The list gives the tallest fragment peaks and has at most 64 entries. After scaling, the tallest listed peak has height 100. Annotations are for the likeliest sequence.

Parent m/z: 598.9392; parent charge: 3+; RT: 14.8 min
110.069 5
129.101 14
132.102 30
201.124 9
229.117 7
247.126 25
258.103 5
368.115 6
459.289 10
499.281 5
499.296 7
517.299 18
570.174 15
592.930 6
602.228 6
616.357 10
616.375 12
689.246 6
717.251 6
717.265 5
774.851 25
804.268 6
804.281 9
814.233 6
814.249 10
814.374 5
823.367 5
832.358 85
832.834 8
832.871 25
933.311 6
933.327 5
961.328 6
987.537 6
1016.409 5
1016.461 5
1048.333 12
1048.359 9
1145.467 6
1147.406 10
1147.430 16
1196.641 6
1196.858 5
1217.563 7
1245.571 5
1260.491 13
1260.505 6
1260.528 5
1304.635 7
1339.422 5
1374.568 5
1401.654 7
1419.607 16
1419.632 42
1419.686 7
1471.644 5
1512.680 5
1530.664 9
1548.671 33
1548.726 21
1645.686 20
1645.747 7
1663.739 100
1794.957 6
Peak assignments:
- 132.102: y1
- 247.126: y2
- 517.299: b5
- 616.375: b6
- 987.537: b9
- 1217.563: b11
- 1304.635: b12
- 1419.632: b13
- 1548.671: b14
- 774.851: b14 2+
- 1663.739: b15
- 832.358: b15 2+
- 229.117: y2-H2O
- 1260.505: y11-H2O
- 499.281: b5-H2O
- 1401.654: b13-H2O
- 1530.664: b14-H2O
- 1645.686: b15-H2O
- 823.367: b15-H2O 2+
- 592.930: prec-H2O 3+
- 110.069: immonium H
Rank 1: SSTKLVSFHDDSDEDL
Match confidence: confident
Other candidates: nothing close
Chemical formula: C75H115N19O32
Theoretical neutral mass: 1793.7956 Da
Matched intensity: 56%
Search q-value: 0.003
Species: Homo sapiens
Neutral mass: 1793.796 Da

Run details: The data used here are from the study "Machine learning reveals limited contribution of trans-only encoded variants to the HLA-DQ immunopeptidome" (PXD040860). The biological material was derived from Homo sapiens. Experimental condition: run type: fraction series; material: HLA-homozygous B lymphoblastoid cells; medium: RPMI with 15% fetal bovine serum and sodium pyruvate; extract: HLA-DQ-bound peptides (SPVL3 antibody affinity eluate); fraction: RP-HPLC fraction 19. The peptides were measured without protease digestion. Which instrument? TripleTOF 5600.